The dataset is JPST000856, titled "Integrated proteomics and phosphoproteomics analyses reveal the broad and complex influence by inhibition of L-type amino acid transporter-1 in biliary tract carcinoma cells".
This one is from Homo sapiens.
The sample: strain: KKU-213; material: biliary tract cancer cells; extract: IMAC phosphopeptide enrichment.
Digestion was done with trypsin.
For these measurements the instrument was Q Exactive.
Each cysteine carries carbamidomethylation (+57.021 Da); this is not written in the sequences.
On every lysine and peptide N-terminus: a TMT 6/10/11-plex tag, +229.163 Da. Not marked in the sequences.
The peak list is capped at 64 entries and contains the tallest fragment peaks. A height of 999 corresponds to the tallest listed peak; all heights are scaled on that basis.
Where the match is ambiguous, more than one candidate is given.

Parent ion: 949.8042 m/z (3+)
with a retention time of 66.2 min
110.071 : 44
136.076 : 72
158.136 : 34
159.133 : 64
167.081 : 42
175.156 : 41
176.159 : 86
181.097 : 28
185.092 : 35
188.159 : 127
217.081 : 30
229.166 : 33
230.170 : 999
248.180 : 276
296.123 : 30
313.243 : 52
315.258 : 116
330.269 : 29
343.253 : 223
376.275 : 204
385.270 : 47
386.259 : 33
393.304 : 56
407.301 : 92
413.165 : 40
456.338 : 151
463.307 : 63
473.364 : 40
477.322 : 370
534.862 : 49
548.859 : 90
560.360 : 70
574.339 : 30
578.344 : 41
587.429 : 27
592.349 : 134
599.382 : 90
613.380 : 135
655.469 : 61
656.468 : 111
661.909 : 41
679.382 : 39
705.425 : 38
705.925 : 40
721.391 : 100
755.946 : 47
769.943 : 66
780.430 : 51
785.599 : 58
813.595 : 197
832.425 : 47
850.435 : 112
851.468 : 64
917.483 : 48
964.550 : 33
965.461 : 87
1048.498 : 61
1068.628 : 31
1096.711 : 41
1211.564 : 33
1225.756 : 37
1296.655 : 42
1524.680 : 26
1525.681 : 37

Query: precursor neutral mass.
Mass (neutral) 2846.391 Da, computed as (m/z − 1.00728) × 3.

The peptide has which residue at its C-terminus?
K, lysine.

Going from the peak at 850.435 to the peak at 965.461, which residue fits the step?
The step is 115.026; aspartate (D) has residue mass 115.027 and matches it.

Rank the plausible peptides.
LLKPGEEPSEYT[Phospho]DEEDTK (90%)

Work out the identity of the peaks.
intact tag	230.170
y2	477.322
b1	343.253
y1	376.275
b3	813.595
b2	456.338
b7^2+	613.380
y3	592.349
a1	315.258
y5	850.435
y4	721.391
b3^2+	407.301
b6^2+	548.859
y6	965.461
imm(Y)	136.076
b10^2+	769.943
b11^2+	851.468
y7-H3PO4	1048.498
a3	785.599
y5-H2O	832.425
internal PS-H2O	167.081
b8^2+	661.909
b6	1096.711
b9^2+ isotope	705.925
internal PGEE	413.165
b9^2+	705.425
b7	1225.756
y11-H3PO4 isotope	1525.681
internal PS	185.092
y8-H3PO4	1211.564
y3-H2O	574.339
internal SE	217.081
y11-H3PO4	1524.680

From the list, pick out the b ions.
b1, b2, b3, b6, b7, b8, b9, b10 and b11.

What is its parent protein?
Membrane-associated progesterone receptor component 2 (PGRMC2, O15173), residues 200 to 217.